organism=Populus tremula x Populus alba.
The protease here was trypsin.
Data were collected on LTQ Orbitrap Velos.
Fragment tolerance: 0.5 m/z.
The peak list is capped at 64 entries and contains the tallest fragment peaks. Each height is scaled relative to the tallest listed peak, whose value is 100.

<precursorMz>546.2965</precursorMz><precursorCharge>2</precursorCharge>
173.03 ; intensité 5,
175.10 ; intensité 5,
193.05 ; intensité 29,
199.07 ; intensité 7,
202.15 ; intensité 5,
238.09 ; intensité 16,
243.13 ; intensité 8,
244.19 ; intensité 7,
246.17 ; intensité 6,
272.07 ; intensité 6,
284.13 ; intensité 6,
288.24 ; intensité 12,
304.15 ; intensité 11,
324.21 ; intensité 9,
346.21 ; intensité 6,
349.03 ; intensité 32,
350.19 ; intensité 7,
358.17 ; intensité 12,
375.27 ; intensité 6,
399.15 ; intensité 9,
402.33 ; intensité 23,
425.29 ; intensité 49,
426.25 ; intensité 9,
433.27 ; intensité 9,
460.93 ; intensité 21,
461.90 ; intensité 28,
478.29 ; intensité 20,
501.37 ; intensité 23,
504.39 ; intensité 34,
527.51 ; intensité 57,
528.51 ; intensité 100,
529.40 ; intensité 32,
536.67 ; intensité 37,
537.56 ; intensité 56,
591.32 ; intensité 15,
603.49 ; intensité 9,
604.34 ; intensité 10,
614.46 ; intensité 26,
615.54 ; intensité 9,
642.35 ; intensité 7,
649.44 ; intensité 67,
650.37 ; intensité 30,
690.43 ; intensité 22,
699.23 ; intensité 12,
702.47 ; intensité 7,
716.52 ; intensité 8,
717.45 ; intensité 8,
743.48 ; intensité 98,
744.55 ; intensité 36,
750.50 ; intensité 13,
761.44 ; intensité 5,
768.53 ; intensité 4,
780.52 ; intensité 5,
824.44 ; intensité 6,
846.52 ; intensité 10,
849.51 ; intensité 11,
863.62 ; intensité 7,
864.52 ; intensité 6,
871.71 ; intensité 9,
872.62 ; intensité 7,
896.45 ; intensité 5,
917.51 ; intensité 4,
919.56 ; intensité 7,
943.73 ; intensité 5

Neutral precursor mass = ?
The neutral mass is 1090.578 Da, from (m/z − 1.00728) × 2.

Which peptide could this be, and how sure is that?
[+57.0215]-YQEIVNIR
P(correct): 90%

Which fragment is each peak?
m/z 175.10: y1+
m/z 193.05: a1+
m/z 288.24: y2+
m/z 402.33: y3+
m/z 478.29: b3+
m/z 501.37: y4+
m/z 537.56: prec-H2O++
m/z 591.32: b4+
m/z 614.46: y5+
m/z 615.54: y5+ iso1
m/z 690.43: b5+
m/z 743.48: y6+
m/z 744.55: y6+ iso1
m/z 917.51: b7+